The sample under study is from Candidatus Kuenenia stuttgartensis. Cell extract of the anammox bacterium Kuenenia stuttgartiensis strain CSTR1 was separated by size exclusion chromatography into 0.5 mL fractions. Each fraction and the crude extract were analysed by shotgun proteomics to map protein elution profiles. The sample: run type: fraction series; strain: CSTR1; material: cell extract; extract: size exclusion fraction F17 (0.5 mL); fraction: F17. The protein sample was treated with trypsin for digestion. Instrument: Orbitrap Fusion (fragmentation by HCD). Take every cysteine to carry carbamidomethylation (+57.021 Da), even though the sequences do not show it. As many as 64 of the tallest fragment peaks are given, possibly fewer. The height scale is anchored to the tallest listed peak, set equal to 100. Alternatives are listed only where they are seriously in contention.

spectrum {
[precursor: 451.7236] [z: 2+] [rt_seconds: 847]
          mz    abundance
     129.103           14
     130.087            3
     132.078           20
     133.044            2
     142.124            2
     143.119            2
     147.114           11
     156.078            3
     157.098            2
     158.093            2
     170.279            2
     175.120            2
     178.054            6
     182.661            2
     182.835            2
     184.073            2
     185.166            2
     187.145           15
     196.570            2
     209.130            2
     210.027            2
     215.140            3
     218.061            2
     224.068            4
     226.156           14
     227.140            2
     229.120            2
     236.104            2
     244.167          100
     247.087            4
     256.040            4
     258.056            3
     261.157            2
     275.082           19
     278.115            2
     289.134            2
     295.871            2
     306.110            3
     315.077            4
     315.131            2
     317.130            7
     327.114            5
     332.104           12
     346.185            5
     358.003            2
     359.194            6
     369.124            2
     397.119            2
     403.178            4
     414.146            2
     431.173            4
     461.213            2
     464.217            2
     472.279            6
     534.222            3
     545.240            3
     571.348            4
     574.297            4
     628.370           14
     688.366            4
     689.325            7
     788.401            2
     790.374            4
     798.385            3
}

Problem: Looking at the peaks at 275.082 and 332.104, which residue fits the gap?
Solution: The gap is 57.022, which matches glycine (G), residue mass 57.021.

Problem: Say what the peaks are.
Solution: 244.167 -> y2 | 275.082 -> b2 | 129.103 -> y1-H2O | 628.370 -> y6 | 226.156 -> y2-H2O | 332.104 -> b3 | 147.114 -> y1 | 317.130 -> int. CGV | 472.279 -> y4 | 359.194 -> y3 | 403.178 -> a4 | 571.348 -> y5 | 315.077 -> b3-NH3 | 431.173 -> b4 | 247.087 -> a2 | 258.056 -> b2-NH3 | 130.087 -> y1-NH3 | 133.044 -> immonium C(cam) | 229.120 -> int. ID | 227.140 -> y2-NH3 | 788.401 -> y7 | 157.098 -> int. GV | 218.061 -> int. CG | 414.146 -> b4-NH3

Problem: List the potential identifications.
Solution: NCGVIDPK
Confidence: 0.99
Other possibilities: none in contention